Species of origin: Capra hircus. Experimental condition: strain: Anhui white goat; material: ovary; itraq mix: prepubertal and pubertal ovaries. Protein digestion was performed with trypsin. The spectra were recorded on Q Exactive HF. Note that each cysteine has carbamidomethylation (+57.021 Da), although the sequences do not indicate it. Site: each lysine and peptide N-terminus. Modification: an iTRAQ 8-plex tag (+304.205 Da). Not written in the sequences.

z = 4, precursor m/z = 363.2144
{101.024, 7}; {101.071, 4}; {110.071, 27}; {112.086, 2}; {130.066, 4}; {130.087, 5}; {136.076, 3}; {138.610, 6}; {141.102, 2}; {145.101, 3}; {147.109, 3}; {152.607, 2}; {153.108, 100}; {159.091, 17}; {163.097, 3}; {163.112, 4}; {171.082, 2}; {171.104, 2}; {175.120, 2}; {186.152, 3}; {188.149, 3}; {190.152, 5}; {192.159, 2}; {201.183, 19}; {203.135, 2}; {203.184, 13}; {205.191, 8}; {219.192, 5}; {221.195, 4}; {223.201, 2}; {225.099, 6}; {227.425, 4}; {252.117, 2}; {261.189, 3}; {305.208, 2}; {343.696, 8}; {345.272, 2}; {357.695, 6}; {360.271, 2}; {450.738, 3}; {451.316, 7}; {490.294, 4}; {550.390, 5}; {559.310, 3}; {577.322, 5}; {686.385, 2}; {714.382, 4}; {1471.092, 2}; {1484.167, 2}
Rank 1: GQSHWVK
Confidence: confident, 99%
Next best: nothing close
Formula: C52[13C]14H104N18[15N]2O16
Calculated mass: 1448.8350 Da
Precursor mass error: -4.4 ppm
Explained intensity: 26%
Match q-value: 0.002
From protein: Nucleoporin SEH1 (SEH1L, A0A8C2PCS1)
Species: Capra hircus
Observed mass: 1448.828 Da
Residues the ladder does not order: G1-Q2
Interpreted peaks: 451.32 = y1, 550.39 = y2, 490.29 = b2, 577.32 = b3, 714.38 = b4, 357.70 = b4^2, 450.74 = b5^2, 559.31 = b3-18, 686.39 = a4, 101.07 = Q immonium, 110.07 = H immonium, 159.09 = W immonium